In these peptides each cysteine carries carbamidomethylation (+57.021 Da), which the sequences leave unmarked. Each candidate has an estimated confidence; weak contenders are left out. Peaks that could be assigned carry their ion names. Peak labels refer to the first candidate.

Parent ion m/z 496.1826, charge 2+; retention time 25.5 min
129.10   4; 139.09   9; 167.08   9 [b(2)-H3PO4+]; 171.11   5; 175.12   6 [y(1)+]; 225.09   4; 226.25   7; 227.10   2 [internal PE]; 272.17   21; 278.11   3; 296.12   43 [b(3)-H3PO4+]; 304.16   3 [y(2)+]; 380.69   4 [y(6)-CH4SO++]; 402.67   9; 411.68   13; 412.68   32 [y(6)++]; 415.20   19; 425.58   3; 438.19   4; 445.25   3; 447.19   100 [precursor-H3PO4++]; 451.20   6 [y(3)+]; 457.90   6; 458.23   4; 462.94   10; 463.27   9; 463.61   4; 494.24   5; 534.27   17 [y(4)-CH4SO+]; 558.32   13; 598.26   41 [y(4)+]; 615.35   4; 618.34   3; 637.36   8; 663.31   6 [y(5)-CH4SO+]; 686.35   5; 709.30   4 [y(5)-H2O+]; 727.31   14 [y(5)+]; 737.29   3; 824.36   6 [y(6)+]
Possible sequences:
- S[+79.9663]PEFM[+15.9949]ER, probability 99%
PTMs: phosphorylation on S1 and oxidation on M5
Formula: C38H59N10O17PS
Monoisotopic mass: 990.3518 Da
Mass error: -1.2 ppm
Cleavages seen: 6 of 6
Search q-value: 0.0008
Precursor neutral mass: 990.351 Da
Order not shown by the fragments: none

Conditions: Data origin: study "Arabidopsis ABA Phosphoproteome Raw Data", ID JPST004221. The sample is from Arabidopsis thaliana. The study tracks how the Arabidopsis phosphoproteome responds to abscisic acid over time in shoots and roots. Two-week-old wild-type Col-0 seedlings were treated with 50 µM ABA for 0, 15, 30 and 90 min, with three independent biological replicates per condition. Conditions of this sample: strain: Col-0; genotype: wild type; material: root; treatment: abscisic acid (ABA); dose: 50 µM; time: 0 min; extract: phosphopeptide enrichment (HAMMOC). Digest: trypsin. Acquired on Q Exactive with HCD.